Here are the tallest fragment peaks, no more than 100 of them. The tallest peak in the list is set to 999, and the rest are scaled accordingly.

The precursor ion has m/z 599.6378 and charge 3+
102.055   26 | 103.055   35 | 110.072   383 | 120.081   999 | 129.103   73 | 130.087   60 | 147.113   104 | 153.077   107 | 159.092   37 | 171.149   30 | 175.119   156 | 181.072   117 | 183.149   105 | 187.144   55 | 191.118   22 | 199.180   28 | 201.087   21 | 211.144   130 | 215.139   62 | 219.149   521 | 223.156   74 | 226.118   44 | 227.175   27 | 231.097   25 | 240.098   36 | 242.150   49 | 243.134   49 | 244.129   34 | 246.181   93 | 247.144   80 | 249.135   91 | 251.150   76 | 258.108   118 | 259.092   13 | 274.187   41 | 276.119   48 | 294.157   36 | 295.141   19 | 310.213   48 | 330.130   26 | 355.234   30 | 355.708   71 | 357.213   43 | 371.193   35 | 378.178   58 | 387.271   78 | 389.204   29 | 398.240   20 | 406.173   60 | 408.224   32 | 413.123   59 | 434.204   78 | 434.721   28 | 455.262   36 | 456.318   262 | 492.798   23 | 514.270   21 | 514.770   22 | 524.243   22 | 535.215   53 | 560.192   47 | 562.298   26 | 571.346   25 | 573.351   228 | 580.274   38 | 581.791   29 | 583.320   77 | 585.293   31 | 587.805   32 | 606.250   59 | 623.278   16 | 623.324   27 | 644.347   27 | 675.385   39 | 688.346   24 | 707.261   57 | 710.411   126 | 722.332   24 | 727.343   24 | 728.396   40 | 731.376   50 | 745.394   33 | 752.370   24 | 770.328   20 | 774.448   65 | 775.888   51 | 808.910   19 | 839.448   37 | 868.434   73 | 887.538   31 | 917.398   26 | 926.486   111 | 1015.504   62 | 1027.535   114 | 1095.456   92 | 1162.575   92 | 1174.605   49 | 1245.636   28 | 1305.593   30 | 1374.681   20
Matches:
- FVSSTIFFHC[Carbamidomethyl]DPLVK: very strong, 99%
Modified residues: carbamidomethylation on C10
Formula: C85H125N19O22S
Calculated mass: 1795.8967 Da
Explained intensity: 51%
Residues the ladder does not order: F1-V2, S3-I6, P12-L13
Annotated peaks: y1 (147.113), y2 (246.181), y4 (456.318), y5 (571.346), y6 (731.376), y7 (868.434), y7++ (434.721), y8 (1015.504), y9 (1162.575), y9++ (581.791), y13++ (775.888), b2 (247.144), y1-H2O (129.103), y1-NH3 (130.087), a2 (219.149), internal PL-CO (183.149), internal TI-CO (187.144), internal PL (211.144), internal TI (215.139), internal SST-H2O (258.108), internal SST (276.119), internal PLV (310.213), internal SSTI (389.204), internal HC[Carbamidomethyl]D (413.123), internal FHC[Carbamidomethyl]D (560.192), immonium H (110.072), immonium F (120.081)

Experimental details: Origin (species): Mus musculus. Biotinylated probe pulldowns from NIH3T3 cell lysates; on-bead reduction, alkylation and trypsin digestion; C18 stage-tip desalting; TMT6/TMT10 labelling or label-free; Orbitrap Eclipse with real-time search and Q Exactive HF. Experimental condition: strain: NIH3T3; material: cell lysate; extract: biotinylated 20(S)-hydroxycholesterol probe pulldown. Digestion of the proteins employed trypsin. Dissociation method: HCD.